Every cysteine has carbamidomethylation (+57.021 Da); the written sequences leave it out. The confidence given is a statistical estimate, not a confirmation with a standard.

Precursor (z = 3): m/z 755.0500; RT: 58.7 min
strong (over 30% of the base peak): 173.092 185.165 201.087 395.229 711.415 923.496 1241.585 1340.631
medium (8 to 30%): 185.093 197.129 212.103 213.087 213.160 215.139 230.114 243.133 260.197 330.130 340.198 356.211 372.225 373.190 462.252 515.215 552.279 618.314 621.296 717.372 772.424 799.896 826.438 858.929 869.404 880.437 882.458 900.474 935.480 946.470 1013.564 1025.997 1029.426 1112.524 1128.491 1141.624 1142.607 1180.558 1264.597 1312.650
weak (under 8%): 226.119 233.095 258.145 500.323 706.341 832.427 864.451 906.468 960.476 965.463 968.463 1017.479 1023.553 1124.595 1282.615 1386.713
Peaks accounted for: 185.093: PD-28 internal | 185.165: a2 | 197.129: VP internal | 212.103: PN internal | 213.087: PD internal | 213.160: b2 | 226.119: PQ internal | 258.145: y2-17 | 340.198: PNK internal | 356.211: y6^2 | 372.225: y3 | 373.190: b3 | 462.252: y8^2 | 500.323: y4 | 552.279: PDPNK internal | 621.296: b9^2 | 711.415: y6 | 826.438: y7 | 864.451: y14^2 | 906.468: y8-17 | 923.496: y8 | 946.470: b15^2 | 965.463: b7 | 1017.479: y16-17^2 | 1025.997: y16^2 | 1112.524: b8 | 1241.585: b9 | 1312.650: a10 | 1340.631: b10
Candidate: LVCYCRLFEVPDPNKPQK
How sure: near certain, 99%
Mods: only the fixed ones
Formula: C101H159N27O28S2
Error: -0.3 ppm
Cleavages seen: 11 of 17
Taxon: Homo sapiens
Neutral mass: 2262.128 Da

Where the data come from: The material is from Homo sapiens. Sample details: strain: U2OS; treatment: hydroxyurea; time: 24 h; extract: His10-SUMO-2 conjugate purification (denaturing). The peptides result from digestion with trypsin. Ion dissociation was performed by HCD.